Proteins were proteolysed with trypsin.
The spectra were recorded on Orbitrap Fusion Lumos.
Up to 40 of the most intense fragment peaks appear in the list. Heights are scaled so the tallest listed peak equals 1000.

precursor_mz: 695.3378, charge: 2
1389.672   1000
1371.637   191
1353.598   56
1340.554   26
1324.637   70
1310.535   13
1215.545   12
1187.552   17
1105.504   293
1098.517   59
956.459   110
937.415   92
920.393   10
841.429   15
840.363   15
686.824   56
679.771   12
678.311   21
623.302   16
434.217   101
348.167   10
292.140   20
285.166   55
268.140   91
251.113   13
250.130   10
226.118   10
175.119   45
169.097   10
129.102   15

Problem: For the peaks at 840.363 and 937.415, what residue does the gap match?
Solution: The two peaks differ by 97.052; this matches proline (P), residue mass 97.053.

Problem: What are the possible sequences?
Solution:
#1 QRPAPYGADQMR, near certain, 99%

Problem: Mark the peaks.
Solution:
  175.119 y1
  434.217 y3
  840.363 y7
  937.415 y8
  1105.504 y10
  285.166 b2
  841.429 b8
  956.459 b9
  1215.545 b11
  920.393 y8-NH3
  268.140 b2-NH3
  1187.552 a11
  686.824 parent-NH3²⁺
  1389.672 parent